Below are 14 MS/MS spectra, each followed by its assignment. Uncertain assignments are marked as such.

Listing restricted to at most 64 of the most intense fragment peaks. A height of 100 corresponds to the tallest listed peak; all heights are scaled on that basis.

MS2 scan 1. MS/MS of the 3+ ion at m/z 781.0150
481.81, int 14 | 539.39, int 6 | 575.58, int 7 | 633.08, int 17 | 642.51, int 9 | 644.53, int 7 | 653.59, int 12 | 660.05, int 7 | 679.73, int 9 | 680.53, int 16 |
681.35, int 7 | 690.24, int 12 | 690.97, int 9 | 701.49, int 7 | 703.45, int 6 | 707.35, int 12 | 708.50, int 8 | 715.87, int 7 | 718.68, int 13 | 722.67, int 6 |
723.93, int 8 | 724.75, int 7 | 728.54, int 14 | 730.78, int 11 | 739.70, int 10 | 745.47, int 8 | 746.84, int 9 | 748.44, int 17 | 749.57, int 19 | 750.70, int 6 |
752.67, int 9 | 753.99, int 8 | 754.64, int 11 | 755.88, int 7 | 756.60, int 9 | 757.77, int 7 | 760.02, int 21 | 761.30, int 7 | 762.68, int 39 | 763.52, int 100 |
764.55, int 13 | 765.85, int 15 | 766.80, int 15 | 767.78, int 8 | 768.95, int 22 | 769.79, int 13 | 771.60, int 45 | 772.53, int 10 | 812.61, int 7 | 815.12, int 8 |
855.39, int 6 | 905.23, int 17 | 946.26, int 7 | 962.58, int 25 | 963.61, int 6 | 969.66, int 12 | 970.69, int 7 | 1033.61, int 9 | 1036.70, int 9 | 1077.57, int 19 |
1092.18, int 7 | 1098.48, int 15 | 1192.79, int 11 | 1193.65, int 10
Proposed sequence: SAPTHGDEQILDDPM[Oxidation]GQEQEK [90%]
Chemical formula: C95H149N27O40S
Calculated mass: 2340.0176 Da
Protein: Uncharacterized protein (SELMODRAFT_448920, D8TB65)
Position in protein: 311-331
Species: Selaginella moellendorffii
Peak annotations: 718.68 y6, 962.58 y8, 1077.57 y9, 539.39 y9++, 1192.79 y10, 653.59 y11++, 1092.18 y19++, 1036.70 b10, 575.58 b11++, 633.08 b12++, 812.61 b15++, 905.23 b17++, 969.66 b18++, 1033.61 b19++, 963.61 y8 13C, 1193.65 y10 13C

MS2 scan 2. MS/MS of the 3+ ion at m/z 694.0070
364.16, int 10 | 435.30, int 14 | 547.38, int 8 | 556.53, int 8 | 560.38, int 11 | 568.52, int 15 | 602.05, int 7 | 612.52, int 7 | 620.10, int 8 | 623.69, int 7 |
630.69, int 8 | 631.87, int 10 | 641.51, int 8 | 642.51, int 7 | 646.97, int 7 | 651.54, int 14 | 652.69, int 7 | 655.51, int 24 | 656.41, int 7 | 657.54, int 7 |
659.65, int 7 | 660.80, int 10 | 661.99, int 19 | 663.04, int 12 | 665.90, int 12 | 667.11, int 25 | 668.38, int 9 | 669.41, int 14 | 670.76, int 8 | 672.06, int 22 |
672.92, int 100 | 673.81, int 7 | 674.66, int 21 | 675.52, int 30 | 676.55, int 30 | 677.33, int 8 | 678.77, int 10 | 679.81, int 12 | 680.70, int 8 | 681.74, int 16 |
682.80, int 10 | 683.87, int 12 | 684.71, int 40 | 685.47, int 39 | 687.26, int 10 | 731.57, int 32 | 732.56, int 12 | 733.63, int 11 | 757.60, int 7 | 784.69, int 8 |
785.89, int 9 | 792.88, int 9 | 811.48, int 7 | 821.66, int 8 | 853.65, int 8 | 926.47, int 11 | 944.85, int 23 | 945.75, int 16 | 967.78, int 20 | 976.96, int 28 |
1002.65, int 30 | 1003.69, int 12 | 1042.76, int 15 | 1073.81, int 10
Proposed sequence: KTM[Oxidation]EINPDNSIM[Oxidation]EELRK [90%]
Chemical formula: C85H146N24O32S2
Calculated mass: 2078.9976 Da
Peak annotations: 568.52 y9++, 731.57 y12++, 651.54 y16+++, 674.66 y11++ or y5, 967.78 b16++ or y16-H2O++

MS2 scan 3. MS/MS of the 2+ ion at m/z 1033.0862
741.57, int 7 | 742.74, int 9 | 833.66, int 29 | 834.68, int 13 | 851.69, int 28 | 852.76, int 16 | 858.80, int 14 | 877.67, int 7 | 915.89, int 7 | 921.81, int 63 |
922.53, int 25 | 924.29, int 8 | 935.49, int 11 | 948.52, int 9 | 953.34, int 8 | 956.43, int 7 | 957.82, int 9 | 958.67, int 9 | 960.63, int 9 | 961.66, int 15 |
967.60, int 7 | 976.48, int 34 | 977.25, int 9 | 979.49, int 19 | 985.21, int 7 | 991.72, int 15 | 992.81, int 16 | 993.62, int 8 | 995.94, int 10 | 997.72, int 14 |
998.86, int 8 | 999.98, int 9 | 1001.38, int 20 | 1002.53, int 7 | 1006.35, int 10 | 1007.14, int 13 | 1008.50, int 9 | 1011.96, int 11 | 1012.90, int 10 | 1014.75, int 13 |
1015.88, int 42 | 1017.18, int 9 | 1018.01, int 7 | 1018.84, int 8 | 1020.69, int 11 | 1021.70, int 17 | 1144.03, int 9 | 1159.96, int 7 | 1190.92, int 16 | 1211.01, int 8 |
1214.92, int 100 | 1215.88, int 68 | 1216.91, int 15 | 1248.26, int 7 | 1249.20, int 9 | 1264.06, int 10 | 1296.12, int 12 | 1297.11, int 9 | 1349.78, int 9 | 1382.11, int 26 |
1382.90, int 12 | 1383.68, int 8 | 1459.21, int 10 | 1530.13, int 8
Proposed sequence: LPGVGLAGSVPPGSLSSLTSLR [60%]
Peak annotations: 1020.69 y10, 1214.92 y12, 976.48 y21++, 851.69 b10, 948.52 b11, 967.60 y21-H2O++, 852.76 b10 13C, 1215.88 y12 13C

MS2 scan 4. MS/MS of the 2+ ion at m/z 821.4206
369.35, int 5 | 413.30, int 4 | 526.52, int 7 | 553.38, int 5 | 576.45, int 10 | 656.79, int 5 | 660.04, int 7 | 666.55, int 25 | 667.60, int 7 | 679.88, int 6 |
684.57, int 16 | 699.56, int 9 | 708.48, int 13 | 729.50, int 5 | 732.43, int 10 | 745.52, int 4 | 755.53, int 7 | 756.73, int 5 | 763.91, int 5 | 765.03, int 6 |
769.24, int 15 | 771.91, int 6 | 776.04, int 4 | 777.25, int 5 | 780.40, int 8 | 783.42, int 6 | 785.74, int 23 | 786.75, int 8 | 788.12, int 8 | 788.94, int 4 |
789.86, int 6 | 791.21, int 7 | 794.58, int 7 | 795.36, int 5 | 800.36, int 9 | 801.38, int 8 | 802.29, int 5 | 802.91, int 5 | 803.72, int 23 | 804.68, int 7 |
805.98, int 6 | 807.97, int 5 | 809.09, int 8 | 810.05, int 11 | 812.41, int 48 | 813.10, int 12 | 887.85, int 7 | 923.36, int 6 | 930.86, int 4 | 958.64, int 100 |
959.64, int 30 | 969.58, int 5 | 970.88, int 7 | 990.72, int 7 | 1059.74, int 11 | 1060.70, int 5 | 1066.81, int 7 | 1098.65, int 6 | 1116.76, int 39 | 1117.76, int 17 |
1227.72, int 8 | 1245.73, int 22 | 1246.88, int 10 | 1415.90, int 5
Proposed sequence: ILGLEGTPEGVEDQGK [99%]
Chemical formula: C70H116N18O27
Calculated mass: 1640.8257 Da
Protein: alpha,alpha-trehalose-phosphate synthase (UDP-forming) (TPS2, D8T2E5)
Position in protein: 335-350
Species: Selaginella moellendorffii
Peak annotations: 576.45 y5, 732.43 y7, 958.64 y9, 1059.74 y10, 1116.76 y11, 1245.73 y12, 1415.90 y14, 708.48 y14++, 765.03 y15++, 526.52 b5, 684.57 b7, 1066.81 b11, 1098.65 y11-H2O, 1227.72 y12-H2O, 699.56 y14-H2O++, 666.55 b7-H2O, 812.41 precursor-H2O++, 667.60 b7-H2O 13C, 959.64 y9 13C, 1060.70 y10 13C, 1117.76 y11 13C, 1246.88 y12 13C

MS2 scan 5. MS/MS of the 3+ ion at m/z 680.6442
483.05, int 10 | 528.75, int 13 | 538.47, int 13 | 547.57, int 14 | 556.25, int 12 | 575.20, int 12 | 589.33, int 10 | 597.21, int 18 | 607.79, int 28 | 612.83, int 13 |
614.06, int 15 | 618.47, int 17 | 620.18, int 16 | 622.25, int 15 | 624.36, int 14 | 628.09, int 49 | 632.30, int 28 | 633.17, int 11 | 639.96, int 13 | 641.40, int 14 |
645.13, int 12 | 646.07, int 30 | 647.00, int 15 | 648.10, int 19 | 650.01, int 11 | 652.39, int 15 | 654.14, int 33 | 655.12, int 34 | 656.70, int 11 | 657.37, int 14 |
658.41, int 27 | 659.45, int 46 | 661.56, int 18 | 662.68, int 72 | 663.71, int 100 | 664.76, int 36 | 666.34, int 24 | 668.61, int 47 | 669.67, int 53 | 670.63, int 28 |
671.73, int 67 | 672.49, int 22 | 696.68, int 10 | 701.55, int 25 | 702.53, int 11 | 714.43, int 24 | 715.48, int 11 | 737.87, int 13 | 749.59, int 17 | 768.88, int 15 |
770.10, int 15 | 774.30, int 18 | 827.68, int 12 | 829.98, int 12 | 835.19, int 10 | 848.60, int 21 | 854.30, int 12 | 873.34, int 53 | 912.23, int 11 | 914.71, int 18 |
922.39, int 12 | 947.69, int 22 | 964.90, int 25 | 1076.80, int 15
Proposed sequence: ASHSSEDIHEVVEDEQTK [90%]
Chemical formula: C83H130N24O36
Calculated mass: 2038.9080 Da
Protein: Uncharacterized protein (SELMODRAFT_432529, D8TGA4)
Position in protein: 1789-1806
Species: Selaginella moellendorffii
Peak annotations: 749.59 y6, 848.60 y7, 1076.80 y9, 607.79 y10++, 663.71 y11++, 873.34 y15++, 628.09 y16+++, 714.43 b7, 483.05 b9++, 547.57 b10++, 597.21 b11++, 947.69 y8 or b17++, 715.48 b7 13C

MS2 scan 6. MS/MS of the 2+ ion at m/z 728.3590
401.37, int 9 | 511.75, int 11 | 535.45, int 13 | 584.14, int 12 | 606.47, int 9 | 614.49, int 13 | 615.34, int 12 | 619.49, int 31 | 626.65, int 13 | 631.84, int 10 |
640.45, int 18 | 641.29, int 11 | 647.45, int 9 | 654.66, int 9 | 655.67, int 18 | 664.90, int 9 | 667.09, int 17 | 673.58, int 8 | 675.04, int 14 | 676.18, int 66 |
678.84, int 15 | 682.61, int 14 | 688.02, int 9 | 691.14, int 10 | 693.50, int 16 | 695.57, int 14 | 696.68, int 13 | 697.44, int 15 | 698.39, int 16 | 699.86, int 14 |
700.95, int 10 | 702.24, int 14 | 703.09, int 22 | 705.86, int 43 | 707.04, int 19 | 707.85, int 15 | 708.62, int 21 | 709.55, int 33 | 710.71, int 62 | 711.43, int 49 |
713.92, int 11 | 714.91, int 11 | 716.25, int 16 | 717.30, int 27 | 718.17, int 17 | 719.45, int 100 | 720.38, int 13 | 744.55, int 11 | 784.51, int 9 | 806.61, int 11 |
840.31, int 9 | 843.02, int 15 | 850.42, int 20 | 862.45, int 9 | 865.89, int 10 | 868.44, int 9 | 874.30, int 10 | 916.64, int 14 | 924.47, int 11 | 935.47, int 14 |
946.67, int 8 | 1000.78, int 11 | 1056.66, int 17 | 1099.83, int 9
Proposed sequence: AHAAALALSESEQAS [99%]
Chemical formula: C60H98N18O24
Calculated mass: 1454.7001 Da
Peak annotations: 850.42 y8, 535.45 b6, 606.47 b7, 935.47 b10, 676.18 b14++

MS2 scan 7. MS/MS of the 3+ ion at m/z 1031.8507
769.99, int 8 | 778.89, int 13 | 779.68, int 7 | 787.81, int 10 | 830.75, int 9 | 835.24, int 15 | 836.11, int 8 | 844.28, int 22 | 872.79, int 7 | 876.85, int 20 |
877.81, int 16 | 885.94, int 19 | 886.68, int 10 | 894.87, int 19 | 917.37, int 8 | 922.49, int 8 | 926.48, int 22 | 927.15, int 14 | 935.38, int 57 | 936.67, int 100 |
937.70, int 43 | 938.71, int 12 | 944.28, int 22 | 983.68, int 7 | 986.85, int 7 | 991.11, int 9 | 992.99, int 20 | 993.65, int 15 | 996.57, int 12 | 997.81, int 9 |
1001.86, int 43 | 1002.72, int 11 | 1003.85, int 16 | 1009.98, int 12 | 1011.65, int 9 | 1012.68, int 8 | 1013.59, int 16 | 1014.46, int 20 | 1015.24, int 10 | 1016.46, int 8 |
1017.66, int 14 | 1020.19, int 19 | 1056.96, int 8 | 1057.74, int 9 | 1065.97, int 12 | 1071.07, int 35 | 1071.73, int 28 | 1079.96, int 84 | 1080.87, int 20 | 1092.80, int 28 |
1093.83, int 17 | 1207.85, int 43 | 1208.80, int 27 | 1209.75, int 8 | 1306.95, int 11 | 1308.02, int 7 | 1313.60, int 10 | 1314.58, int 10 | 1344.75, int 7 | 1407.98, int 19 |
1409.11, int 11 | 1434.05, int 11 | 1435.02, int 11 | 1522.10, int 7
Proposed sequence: QIEDLDHHAGVEASALTVDGVPVDTYITK [90%]
Chemical formula: C135H213N35O48
Calculated mass: 3092.5302 Da
Protein: V-type proton ATPase subunit C (SELMODRAFT_111716, D8S9Y0)
Position in protein: 79-107
Species: Selaginella moellendorffii
Peak annotations: 936.67 y8, 1092.80 y10, 1207.85 y11, 1306.95 y12, 1407.98 y13, 1344.75 b12, 844.28 b16++, 894.87 b17++, 944.28 b18++, 1001.86 b19++, 1079.96 b21++, 835.24 b16-H2O++, 935.38 b18-H2O++, 787.81 b15++ or y15-H2O++, 937.70 y8 13C, 1093.83 y10 13C, 1208.80 y11 13C, 1308.02 y12 13C, 1409.11 y13 13C

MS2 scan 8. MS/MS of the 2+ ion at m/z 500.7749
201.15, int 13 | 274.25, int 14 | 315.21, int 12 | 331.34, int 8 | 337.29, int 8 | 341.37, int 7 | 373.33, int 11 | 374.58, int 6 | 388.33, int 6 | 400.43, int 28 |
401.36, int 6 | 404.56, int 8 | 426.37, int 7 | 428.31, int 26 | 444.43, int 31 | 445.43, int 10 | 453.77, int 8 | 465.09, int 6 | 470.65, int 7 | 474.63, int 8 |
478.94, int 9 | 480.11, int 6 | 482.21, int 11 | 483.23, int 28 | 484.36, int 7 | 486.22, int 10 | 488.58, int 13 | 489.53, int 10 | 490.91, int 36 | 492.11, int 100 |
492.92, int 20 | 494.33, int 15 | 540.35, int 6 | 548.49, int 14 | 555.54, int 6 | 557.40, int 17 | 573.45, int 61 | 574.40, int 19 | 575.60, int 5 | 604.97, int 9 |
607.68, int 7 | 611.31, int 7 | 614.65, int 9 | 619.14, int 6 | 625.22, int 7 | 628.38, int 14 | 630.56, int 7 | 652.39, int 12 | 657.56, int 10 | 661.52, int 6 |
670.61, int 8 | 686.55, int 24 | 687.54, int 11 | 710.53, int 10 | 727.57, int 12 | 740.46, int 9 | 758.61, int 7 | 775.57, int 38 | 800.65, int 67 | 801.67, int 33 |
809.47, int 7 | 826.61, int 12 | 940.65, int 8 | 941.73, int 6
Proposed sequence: AENLEAVVR [99%]
Chemical formula: C42H73N13O15
Calculated mass: 999.5349 Da
Protein: Agenet domain-containing protein (SELMODRAFT_415212, D8RVD7)
Position in protein: 765-773
Species: Selaginella moellendorffii
Peak annotations: 274.25 y2, 373.33 y3, 444.43 y4, 573.45 y5, 686.55 y6, 800.65 y7, 201.15 b2, 315.21 b3, 428.31 b4, 557.40 b5, 628.38 b6, 727.57 b7, 826.61 b8, 426.37 y4-H2O, 555.54 y5-H2O, 540.35 b5-NH3, 611.31 b6-NH3, 710.53 b7-NH3, 809.47 b8-NH3, 492.11 precursor-H2O++, 445.43 y4 13C, 574.40 y5 13C, 687.54 y6 13C, 801.67 y7 13C

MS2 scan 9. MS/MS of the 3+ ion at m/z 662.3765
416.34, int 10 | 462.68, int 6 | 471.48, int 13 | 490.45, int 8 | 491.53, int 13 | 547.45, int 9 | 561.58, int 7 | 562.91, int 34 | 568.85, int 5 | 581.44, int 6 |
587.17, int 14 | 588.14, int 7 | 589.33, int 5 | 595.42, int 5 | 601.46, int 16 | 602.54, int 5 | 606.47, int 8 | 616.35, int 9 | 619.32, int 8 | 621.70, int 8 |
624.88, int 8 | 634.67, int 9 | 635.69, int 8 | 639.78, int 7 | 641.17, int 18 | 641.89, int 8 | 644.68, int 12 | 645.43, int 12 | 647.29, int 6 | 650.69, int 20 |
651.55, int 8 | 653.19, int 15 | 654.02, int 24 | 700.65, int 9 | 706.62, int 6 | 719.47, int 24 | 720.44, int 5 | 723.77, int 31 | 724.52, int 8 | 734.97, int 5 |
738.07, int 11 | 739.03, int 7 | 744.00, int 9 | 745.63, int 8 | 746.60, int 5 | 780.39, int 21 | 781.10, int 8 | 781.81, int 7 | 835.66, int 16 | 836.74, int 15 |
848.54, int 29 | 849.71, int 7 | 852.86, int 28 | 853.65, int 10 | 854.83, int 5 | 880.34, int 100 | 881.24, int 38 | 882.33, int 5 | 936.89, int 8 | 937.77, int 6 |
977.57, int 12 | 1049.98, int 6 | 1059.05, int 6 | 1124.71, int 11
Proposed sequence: LLSLLGM[Oxidation]PFKDDAVKPPK [98%]
Chemical formula: C92H153N21O25S
Calculated mass: 1984.1067 Da
Protein: Large ribosomal subunit protein uL5c (SELMODRAFT_442578, D8RU54)
Position in protein: 154-171
Species: Selaginella moellendorffii
Peak annotations: 723.77 y13++, 780.39 y14++, 880.34 y16++, 587.17 y16+++, 936.89 y17++, 616.35 b11++, 490.45 y9-H2O++

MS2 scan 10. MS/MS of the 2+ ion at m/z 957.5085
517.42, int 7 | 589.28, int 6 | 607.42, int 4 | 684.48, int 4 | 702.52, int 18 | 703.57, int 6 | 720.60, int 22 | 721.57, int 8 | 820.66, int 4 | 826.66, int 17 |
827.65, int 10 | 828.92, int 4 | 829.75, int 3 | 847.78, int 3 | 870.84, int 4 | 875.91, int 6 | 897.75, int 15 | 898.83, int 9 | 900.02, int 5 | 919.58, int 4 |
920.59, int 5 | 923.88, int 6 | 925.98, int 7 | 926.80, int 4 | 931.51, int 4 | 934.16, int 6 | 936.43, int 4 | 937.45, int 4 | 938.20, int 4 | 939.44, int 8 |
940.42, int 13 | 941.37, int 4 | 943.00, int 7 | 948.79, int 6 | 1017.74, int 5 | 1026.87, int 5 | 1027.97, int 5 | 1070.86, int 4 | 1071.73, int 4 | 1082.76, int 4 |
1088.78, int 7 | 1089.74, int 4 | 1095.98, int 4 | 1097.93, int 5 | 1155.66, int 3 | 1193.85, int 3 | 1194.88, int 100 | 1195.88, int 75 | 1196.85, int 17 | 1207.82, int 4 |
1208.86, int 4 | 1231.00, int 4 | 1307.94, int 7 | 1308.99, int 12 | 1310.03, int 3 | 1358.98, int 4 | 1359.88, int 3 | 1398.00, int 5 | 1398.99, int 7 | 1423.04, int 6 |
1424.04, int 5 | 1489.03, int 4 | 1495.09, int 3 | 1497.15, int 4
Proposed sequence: VGTYADLPAEAPLVVENR [90%]
Chemical formula: C85H136N22O28
Calculated mass: 1912.9894 Da
Peak annotations: 517.42 y4, 826.66 y7, 897.75 y8, 1026.87 y9, 1097.93 y10, 1194.88 y11, 1307.94 y12, 1423.04 y13, 607.42 b6, 720.60 b7, 1017.74 b10, 1088.78 b11, 1398.00 b14, 1497.15 b15, 702.52 b7-H2O, 948.79 precursor-H2O++, 703.57 b7-H2O 13C, 721.57 b7 13C, 827.65 y7 13C, 898.83 y8 13C, 1089.74 b11 13C, 1195.88 y11 13C, 1424.04 y13 13C

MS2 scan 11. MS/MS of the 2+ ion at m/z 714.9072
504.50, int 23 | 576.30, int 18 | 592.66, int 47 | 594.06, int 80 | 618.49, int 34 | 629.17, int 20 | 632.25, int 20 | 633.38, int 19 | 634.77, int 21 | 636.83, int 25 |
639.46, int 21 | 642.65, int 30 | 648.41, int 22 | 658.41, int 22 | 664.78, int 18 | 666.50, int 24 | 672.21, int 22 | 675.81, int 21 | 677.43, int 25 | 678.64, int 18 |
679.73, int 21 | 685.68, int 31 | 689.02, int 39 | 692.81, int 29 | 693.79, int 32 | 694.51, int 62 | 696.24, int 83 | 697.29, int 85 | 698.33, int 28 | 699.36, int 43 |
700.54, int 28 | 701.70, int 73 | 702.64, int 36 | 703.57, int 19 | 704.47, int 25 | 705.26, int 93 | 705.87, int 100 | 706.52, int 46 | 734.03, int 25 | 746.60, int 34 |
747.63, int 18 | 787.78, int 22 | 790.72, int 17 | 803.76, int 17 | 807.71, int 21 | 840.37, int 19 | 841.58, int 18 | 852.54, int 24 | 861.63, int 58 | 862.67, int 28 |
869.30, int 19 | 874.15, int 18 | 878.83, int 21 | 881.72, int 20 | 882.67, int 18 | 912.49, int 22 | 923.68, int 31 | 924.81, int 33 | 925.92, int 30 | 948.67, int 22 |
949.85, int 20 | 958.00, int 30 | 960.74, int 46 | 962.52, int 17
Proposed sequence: IELLVDKTDNLR [99%]
Chemical formula: C62H109N17O21
Calculated mass: 1427.7984 Da
Peak annotations: 618.49 y5, 746.60 y6, 861.63 y7, 960.74 y8, 594.06 y10++, 705.87 precursor-H2O++, 747.63 y6 13C, 862.67 y7 13C

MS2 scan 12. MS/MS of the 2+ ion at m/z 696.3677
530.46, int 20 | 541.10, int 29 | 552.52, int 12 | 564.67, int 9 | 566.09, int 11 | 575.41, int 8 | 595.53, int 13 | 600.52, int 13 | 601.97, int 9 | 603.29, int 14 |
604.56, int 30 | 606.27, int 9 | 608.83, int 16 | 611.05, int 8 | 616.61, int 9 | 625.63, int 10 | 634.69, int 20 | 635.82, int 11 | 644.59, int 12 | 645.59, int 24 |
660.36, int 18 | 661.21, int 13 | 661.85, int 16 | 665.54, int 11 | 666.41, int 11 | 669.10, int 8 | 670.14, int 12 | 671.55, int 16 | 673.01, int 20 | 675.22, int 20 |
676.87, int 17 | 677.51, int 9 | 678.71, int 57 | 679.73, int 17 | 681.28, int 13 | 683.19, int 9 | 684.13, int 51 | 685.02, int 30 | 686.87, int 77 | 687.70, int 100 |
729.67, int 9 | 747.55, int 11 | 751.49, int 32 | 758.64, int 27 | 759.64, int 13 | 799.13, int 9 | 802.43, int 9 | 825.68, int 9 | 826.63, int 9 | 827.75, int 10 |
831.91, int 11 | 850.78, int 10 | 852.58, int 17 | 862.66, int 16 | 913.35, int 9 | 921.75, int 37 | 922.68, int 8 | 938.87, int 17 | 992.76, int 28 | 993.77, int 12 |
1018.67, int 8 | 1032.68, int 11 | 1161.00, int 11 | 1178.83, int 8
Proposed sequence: LASQAYLDGLQGR [99%]
Chemical formula: C60H98N18O20
Calculated mass: 1390.7205 Da
Protein: PROP1-like PPR domain-containing protein (SELMODRAFT_157280, D8S8I5)
Position in protein: 423-435
Species: Selaginella moellendorffii
Peak annotations: 530.46 y5, 645.59 y6, 758.64 y7, 921.75 y8, 992.76 y9, 604.56 y11++, 747.55 b7, 862.66 b8, 1032.68 b10, 687.70 precursor-H2O++, 759.64 y7 13C, 922.68 y8 13C, 993.77 y9 13C

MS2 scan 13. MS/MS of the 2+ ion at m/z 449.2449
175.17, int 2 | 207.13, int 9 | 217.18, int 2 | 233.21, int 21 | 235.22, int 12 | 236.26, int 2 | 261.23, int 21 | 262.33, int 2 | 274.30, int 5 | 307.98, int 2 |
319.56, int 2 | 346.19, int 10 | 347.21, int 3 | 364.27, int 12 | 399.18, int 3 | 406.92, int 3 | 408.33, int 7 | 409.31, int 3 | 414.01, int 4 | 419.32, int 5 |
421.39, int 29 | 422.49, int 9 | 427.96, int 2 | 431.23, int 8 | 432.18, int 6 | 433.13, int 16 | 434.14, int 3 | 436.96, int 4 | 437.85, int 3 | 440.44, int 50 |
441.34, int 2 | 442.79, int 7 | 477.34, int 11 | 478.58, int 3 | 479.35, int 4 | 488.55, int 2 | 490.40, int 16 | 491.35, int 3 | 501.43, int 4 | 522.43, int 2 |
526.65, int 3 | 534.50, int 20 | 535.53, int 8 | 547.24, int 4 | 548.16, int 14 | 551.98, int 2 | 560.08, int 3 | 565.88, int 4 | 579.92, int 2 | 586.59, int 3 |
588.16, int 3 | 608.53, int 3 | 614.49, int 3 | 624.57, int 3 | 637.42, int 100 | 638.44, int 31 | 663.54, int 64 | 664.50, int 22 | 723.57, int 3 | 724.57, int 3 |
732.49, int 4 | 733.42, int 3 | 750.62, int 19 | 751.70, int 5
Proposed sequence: FSEIFVR [99%]
Chemical formula: C43H64N10O11
Calculated mass: 896.4756 Da
Protein: Eukaryotic translation initiation factor 3 subunit L (SELMODRAFT_146079, D8RD49)
Position in protein: 507-513
Species: Selaginella moellendorffii
Peak annotations: 175.17 y1, 274.30 y2, 421.39 y3, 534.50 y4, 663.54 y5, 750.62 y6, 235.22 b2, 364.27 b3, 477.34 b4, 723.57 b6, 732.49 y6-H2O, 217.18 b2-H2O, 346.19 b3-H2O, 207.13 a2, 440.44 precursor-H2O++, 422.49 y3 13C, 535.53 y4 13C, 664.50 y5 13C, 751.70 y6 13C

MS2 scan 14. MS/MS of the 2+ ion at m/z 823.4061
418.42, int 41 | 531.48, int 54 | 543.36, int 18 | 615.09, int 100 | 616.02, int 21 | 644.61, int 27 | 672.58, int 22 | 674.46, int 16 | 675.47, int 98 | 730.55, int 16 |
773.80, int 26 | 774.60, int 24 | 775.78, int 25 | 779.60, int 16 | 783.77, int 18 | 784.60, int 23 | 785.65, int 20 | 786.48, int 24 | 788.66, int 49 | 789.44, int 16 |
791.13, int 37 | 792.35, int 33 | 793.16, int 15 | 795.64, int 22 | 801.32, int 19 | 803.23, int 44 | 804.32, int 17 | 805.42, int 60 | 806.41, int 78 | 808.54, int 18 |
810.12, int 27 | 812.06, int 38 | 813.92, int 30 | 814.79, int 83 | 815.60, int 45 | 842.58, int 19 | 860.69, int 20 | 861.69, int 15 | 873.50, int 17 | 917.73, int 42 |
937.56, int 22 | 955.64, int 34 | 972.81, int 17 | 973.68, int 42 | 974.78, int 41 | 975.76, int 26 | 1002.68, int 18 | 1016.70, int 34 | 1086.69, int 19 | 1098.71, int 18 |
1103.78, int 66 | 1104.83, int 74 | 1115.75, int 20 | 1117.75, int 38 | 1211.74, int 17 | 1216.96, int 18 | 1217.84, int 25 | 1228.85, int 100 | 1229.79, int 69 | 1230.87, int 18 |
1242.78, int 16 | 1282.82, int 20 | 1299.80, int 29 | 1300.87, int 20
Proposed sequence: DGQELENSEILATAR [99%]
Chemical formula: C67H112N20O28
Calculated mass: 1644.7955 Da
Peak annotations: 418.42 y4, 531.48 y5, 644.61 y6, 860.69 y8, 1103.78 y10, 1216.96 y11, 543.36 b5, 672.58 b6, 786.48 b7, 873.50 b8, 1002.68 b9, 1115.75 b10, 1228.85 b11, 1299.80 b12, 1086.69 y10-NH3, 1098.71 b10-NH3, 1211.74 b11-NH3, 1282.82 b12-NH3, 814.79 precursor-H2O++, 1229.79 b11 13C, 1300.87 b12 13C

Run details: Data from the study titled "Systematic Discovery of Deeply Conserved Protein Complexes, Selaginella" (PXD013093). The sample was prepared from Selaginella moellendorffii. Digestion protease: trypsin. Data were collected on Orbitrap Fusion Lumos. The fragment scans are low resolution (about ±0.5 m/z).